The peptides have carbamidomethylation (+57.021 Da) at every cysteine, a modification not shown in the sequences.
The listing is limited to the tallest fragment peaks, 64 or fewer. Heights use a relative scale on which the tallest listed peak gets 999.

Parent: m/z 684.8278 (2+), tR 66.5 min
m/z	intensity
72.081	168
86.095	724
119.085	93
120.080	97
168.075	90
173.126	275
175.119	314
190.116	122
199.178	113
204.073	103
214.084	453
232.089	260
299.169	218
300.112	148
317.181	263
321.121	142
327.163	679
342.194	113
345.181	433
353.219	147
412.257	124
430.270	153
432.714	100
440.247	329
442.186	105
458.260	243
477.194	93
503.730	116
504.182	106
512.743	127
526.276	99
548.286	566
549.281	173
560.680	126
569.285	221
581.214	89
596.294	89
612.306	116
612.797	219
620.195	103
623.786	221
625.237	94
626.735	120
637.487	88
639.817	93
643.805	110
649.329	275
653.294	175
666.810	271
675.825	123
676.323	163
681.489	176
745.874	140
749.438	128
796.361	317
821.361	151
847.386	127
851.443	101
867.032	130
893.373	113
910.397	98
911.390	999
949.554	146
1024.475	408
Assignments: [(86.10, "L/I immonium"), (120.08, "F immonium"), (175.12, "y1"), (214.08, "b3-H2O"), (232.09, "b3"), (317.18, "a4"), (327.16, "b4-H2O"), (345.18, "b4"), (440.25, "b5-H2O"), (458.26, "b5"), (503.73, "y8-H2O++"), (512.74, "y8++"), (548.29, "y4"), (569.29, "y9++"), (612.80, "y10++"), (649.33, "y5"), (675.83, "precursor-H2O++"), (676.32, "precursor-NH3++"), (796.36, "y6"), (821.36, "b8"), (893.37, "y7-H2O"), (911.39, "y7"), (1024.48, "y8")]
ID: GSSLLDM[Oxidation]TPFER 0.99
PTMs: oxidation on M7
Matched intensity: 58%
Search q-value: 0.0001
Species: Haloferax mediterranei
Precursor neutral mass: 1367.641 Da

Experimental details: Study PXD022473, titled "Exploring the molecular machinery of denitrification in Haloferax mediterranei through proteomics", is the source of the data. Sample origin: Haloferax mediterranei ATCC 33500. The peptides come from proteins digested with trypsin. Ions fragmented via CID.